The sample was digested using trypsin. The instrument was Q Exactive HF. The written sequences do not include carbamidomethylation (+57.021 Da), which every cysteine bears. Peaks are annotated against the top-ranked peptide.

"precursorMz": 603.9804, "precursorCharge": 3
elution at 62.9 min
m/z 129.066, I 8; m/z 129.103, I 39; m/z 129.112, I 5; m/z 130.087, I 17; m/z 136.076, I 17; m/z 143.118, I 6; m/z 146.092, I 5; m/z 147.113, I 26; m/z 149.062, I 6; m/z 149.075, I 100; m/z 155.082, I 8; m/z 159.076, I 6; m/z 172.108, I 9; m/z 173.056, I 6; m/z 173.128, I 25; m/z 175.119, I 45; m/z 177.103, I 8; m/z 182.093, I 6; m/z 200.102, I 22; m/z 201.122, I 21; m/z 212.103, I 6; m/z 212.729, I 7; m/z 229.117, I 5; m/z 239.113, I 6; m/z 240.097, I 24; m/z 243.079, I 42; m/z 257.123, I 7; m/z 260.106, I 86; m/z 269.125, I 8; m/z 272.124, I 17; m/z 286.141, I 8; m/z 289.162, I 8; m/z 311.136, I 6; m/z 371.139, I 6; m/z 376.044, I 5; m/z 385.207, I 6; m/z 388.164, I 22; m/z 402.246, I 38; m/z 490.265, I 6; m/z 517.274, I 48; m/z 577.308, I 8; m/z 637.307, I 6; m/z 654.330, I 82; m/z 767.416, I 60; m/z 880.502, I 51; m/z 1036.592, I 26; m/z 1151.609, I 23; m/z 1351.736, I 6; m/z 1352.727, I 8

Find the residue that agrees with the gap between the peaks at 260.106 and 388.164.
A residue mass of 128.059, that of glutamine (Q), matches the observed gap of 128.058.

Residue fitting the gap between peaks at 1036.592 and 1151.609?
Here the gap is 115.017, a match for aspartate (D) with its residue mass of 115.027.

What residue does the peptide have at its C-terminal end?
Arginine, symbol R.

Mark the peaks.
260.11 (b2), 654.33 (y5), 767.42 (y6), 880.50 (y7), 517.27 (y4), 175.12 (y1), 243.08 (b2-NH3), 402.25 (y3), 1036.59 (y9), 173.13 (SL-CO internal), 1151.61 (y10), 388.16 (b3), 200.10 (QA internal), 201.12 (SL internal), 272.12 (DGV internal), 172.11 (QA-CO internal), 286.14 (LDG internal), 289.16 (y2), 257.12 (QQ internal), 385.21 (LDGV internal), 1351.74 (y12), 159.08 (AS internal), 637.31 (y5-NH3), 371.14 (b3-NH3), 173.06 (DG internal), 229.12 (LD internal), 129.11 (imm(R))

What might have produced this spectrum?
MQQASLDGVLIHDINR (0.99)